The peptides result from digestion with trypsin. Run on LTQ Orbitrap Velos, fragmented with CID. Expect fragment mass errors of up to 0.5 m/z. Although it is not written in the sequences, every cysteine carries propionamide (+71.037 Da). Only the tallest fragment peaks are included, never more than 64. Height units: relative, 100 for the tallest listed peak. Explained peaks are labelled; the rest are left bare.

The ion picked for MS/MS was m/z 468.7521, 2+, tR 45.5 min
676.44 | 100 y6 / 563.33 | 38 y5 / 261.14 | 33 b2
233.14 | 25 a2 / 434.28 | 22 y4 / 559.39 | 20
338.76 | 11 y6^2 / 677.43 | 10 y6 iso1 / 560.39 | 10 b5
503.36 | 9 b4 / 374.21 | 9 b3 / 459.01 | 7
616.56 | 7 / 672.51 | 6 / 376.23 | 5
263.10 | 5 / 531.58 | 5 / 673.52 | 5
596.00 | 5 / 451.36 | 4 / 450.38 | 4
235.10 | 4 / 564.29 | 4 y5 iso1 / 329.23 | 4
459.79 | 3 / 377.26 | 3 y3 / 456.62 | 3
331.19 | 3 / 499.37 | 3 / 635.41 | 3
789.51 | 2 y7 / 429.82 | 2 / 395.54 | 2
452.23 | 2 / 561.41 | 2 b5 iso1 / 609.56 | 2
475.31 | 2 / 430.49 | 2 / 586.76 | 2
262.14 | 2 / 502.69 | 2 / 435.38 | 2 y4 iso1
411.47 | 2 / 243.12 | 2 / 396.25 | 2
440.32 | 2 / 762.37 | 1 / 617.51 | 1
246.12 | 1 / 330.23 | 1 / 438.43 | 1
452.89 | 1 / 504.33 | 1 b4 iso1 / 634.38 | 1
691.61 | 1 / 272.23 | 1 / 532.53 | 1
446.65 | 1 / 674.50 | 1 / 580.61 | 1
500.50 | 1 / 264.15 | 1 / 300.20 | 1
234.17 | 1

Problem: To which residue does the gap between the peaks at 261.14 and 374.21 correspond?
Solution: The gap equals 113.07 and corresponds to leucine or isoleucine (L/I), which has a residue mass of 113.08.

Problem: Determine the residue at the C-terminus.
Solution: It is arginine (R).

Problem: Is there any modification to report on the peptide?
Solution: None to report.

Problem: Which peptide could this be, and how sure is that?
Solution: FIIEGMAR
How sure: firm
Could also be: none in contention

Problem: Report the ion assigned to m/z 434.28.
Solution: m/z: 434.28 | Ion: y4 | Description: the last 4 residues (GMAR), charge 1+

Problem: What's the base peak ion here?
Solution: Ion y6 is the peak at m/z 676.44: the last 6 residues (IEGMAR), charge 1+.

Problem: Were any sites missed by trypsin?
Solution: No, none.

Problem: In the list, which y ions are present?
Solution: y3, y4, y5, y6 and y7.